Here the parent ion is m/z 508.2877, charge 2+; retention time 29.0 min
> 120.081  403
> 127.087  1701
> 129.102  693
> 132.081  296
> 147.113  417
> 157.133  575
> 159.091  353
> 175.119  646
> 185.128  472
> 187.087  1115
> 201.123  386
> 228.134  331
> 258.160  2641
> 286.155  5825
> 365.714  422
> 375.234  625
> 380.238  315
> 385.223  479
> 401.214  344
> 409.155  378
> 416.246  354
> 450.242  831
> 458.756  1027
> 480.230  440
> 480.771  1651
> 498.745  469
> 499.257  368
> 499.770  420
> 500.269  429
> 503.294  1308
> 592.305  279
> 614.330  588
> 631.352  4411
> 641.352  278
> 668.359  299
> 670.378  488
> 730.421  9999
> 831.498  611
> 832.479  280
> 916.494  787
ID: VWVQQSIR
Estimated probability: 0.99
PTMs: none
Elemental formula: C46H74N14O12
Monoisotopic mass: 1014.5611 Da
Precursor error: -0.2 ppm
Observed mass: 1014.561 Da
Peak labels: 175.12 (y1), 375.23 (y3), 503.29 (y4), 631.35 (y5), 730.42 (y6), 365.71 (y6²⁺), 916.49 (y7), 458.76 (y7²⁺), 286.16 (b2), 385.22 (b3), 614.33 (y5-NH3), 450.24 (y7-NH3²⁺), 258.16 (a2), 499.77 (precursor-NH3²⁺), 201.12 (internal SI), 228.13 (internal VQ), 159.09 (Imm-W), 500.27 (precursor-NH3²⁺ isotope)

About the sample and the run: Conditions of this sample: run type: standard. The experiment used HCD for fragmentation. These are synthetic peptides, not a digest.